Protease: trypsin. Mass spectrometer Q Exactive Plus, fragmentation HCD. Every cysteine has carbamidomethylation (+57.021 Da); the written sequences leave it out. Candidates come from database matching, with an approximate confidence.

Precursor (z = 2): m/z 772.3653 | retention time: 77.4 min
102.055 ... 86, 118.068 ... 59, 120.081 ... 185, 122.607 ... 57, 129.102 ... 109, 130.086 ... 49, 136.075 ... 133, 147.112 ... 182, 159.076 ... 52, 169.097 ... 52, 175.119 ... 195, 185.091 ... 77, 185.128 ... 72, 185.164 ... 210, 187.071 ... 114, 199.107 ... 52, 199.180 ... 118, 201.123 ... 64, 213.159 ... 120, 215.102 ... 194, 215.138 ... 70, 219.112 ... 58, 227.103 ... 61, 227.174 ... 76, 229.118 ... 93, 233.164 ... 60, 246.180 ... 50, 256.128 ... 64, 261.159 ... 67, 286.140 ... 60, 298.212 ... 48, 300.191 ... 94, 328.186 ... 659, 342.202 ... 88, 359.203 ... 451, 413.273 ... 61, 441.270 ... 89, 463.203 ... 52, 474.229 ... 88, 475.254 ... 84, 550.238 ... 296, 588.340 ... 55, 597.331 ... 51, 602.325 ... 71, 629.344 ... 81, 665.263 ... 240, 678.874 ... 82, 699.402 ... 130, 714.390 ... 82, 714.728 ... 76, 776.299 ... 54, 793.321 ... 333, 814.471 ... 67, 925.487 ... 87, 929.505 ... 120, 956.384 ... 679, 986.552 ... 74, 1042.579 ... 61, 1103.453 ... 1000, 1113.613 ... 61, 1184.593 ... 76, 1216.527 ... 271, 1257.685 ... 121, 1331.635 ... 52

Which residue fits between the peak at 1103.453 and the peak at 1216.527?
Observed difference: 113.074. Matching residue: leucine or isoleucine (L/I). Residue mass: 113.084.

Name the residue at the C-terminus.
Residue: arginine (R).

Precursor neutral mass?
Using (m/z − 1.00728) × 2, the mass is 1542.716 Da.

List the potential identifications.
VDIIFYQDSGACR (almost certain, 99%)

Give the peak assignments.
175.119: y1
463.203: y4
550.238: y5
665.263: y6
793.321: y7
956.384: y8
1103.453: y9
1216.527: y10
215.102: b2
328.186: b3
441.270: b4
588.340: b5
776.299: y7-NH3
300.191: a3
413.273: a4
199.180: int II-CO
201.123: int DI-CO
227.174: int II
229.118: int DI
233.164: int IF-CO
261.159: int IF
342.202: int DII
120.081: immonium F
136.075: immonium Y